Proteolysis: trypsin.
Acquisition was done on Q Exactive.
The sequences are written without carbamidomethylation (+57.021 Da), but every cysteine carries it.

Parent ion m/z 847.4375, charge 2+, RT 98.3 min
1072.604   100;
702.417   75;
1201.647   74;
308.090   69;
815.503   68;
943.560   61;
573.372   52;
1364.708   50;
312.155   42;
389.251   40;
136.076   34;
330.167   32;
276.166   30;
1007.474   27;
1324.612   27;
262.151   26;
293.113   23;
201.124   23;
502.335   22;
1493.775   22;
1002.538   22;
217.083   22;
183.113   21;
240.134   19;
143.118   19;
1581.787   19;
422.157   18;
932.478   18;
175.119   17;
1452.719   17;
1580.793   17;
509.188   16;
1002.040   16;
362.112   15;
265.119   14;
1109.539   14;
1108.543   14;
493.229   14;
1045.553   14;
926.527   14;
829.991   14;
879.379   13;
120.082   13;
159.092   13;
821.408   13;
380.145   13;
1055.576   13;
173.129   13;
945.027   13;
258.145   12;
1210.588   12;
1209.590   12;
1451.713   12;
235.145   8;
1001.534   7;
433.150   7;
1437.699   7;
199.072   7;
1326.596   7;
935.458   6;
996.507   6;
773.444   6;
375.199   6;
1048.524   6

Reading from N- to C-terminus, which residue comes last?
Arginine, i.e. R.

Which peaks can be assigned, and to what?
136.076 = Imm-Y | 173.129 = a2 | 175.119 = y1 | 183.113 = b2-H2O | 199.072 = int SE-H2O | 201.124 = b2 | 217.083 = int SE | 265.119 = int EY-CO | 276.166 = y2 | 293.113 = int EY | 312.155 = b3-H2O | 330.167 = b3 | 380.145 = int SEY | 389.251 = y3 | 422.157 = int EYE | 493.229 = b4 | 502.335 = y4 | 509.188 = int SEYE | 573.372 = y5 | 702.417 = y6 | 815.503 = y7 | 879.379 = b7 | 926.527 = y8-NH3 | 943.560 = y8 | 1055.576 = y9-NH3 | 1072.604 = y9 | 1201.647 = y10 | 1364.708 = y11 | 1580.793 = y13 | 1581.787 = y13 iso1

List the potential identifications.
1. ISEYEEQLEALLTR: 99%

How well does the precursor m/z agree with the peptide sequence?
By calculation the m/z is 847.4358, which means an error of +2.0 ppm.

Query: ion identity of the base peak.
m/z: 1072.604 | Ion: y9 | Description: the last 9 residues (EQLEALLTR), charge 1+

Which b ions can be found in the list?
b2, b3, b4 and b7.

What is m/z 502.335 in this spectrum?
The peak at m/z 502.335 is y4: the last 4 residues (LLTR), charge 1+.